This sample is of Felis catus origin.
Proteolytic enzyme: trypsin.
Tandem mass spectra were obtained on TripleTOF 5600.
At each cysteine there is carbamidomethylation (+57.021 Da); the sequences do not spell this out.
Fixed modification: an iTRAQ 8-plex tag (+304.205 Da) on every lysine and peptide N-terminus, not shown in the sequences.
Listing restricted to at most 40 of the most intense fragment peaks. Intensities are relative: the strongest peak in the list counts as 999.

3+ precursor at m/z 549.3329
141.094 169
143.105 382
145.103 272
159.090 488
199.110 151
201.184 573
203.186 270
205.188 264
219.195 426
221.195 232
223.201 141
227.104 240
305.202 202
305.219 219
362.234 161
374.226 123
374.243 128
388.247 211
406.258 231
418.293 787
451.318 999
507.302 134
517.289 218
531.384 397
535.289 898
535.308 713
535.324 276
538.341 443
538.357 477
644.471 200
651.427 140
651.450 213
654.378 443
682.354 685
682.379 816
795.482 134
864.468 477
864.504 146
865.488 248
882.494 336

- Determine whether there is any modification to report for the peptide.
  No modification to report.

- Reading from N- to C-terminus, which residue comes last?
  Lysine [K].

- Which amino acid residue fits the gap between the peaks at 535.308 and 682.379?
  The residue mass of phenylalanine (F) is 147.068, which matches the gap of 147.071.

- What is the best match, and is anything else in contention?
  TEFISLLSK
P(correct): 0.99

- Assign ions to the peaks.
  374.24 (y4-NH3^2), 406.26 (b1), 451.32 (y1), 507.30 (a2), 517.29 (b2-H2O), 535.31 (b2), 538.36 (y2), 651.43 (y3), 654.38 (a3), 682.38 (b3), 864.47 (b5-H2O), 882.49 (b5)

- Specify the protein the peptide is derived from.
  Myosin IF (MYO1F, A0ABI7ZIB5), residues 848 to 856.

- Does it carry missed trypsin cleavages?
  Zero.

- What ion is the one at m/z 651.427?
  m/z 651.427 is assigned as y3, that is, the last 3 residues (LSK), charge 1+.